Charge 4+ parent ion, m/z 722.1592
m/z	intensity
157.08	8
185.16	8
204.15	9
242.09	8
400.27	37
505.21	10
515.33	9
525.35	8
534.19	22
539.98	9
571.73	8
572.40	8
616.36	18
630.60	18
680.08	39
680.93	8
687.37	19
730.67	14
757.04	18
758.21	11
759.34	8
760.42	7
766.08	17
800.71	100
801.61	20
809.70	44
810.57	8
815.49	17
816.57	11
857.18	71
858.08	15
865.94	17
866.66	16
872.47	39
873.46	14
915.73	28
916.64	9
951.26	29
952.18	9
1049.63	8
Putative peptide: VVTVERHDLPLVTASLVALGGAATDPVGK
Certainty: secure
Modified residues: none
Elemental formula: C128H217N35O40
Monoisotopic mass: 2884.6022 Da
Error: +1.9 ppm
Share of listed intensity explained: 66%
Cleavages seen: 16 of 28
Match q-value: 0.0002
Observed mass: 2884.608 Da
Residues whose order the peaks leave open: V1-L9, P10-L11, G21-A22, P26-V27, G28-K29
Ion assignments:
204.15,y2
400.27,y4
515.33,y5
616.36,y6
687.37,y7
815.49,y9
872.47,y10
1049.63,b9
525.35,b9++
630.60,b11++
680.08,b12++
730.67,b13++
766.08,b14++
809.70,b15++
865.94,b16++
915.73,b17++
951.26,b18++
757.04,b14-H2O++
800.71,b15-H2O++
816.57,y9 13C
873.46,y10 13C

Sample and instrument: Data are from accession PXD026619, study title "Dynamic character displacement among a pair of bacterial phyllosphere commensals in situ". The study covers Rhizobium sp. Leaf68 and Sphingomonas sp. Leaf257. The peptides result from digestion with trypsin. Mass spectrometer: Orbitrap Fusion. Fragmentation method: HCD. Fragment masses are of low resolution, good to about 0.5 m/z.